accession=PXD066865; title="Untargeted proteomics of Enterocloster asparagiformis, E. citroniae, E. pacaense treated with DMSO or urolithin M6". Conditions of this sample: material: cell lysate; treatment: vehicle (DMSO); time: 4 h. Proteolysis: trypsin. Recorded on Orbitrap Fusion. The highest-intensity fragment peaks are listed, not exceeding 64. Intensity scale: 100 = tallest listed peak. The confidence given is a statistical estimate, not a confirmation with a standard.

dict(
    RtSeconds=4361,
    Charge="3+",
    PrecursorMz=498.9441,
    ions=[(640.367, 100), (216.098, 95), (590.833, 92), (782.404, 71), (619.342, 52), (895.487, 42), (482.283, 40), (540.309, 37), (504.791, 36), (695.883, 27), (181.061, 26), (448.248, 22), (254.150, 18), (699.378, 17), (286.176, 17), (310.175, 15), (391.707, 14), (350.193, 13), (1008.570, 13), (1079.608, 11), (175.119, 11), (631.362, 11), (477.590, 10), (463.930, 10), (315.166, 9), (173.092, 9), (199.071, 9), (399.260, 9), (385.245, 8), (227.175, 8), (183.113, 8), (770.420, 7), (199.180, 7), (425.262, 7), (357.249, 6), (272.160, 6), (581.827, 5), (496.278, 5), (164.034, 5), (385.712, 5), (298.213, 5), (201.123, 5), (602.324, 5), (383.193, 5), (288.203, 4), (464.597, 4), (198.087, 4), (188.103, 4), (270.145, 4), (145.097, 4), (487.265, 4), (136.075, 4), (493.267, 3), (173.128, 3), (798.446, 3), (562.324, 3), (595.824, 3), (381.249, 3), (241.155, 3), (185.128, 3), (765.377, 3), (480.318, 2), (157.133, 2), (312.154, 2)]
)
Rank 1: SQVTALLYHGHIR
ID confidence: 0.99
Modified residues: none | Calculated mass: 1493.8103 Da | Precursor mass error: +0.1 ppm | Backbone bonds with an ion: 11 of 12 | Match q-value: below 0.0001 | Precursor neutral mass: 1493.810 Da
Peak labels:
- 136.08: immonium Y
- 145.10: int TA-CO
- 157.13: int AL-CO
- 173.09: int TA
- 173.13: int VT-CO
- 175.12: y(1)
- 183.11: int VT-H2O
- 185.13: int AL
- 188.10: a(2)
- 198.09: b(2)-H2O
- 199.07: b(2)-NH3
- 199.18: int LL-CO
- 201.12: int VT
- 216.10: b(2)
- 227.18: int LL
- 254.15: int VTA-H2O
- 272.16: int VTA
- 286.18: int TAL
- 288.20: y(2)
- 298.21: int ALL
- 310.18: y(5) 2+
- 315.17: b(3)
- 383.19: y(6)-NH3 2+
- 385.25: int VTAL
- 391.71: y(6) 2+
- 399.26: int TALL
- 425.26: y(3)
- 448.25: y(7) 2+
- 482.28: y(4)
- 493.27: prec-NH3 3+
- 496.28: y(8)-NH3 2+
- 504.79: y(8) 2+
- 540.31: y(9) 2+
- 581.83: y(10)-H2O 2+
- 590.83: y(10) 2+
- 619.34: y(5)
- 631.36: y(11)-H2O 2+
- 640.37: y(11) 2+
- 695.88: y(12)-NH3 2+
- 765.38: y(6)-NH3
- 782.40: y(6)
- 895.49: y(7)
- 1008.57: y(8)
- 1079.61: y(9)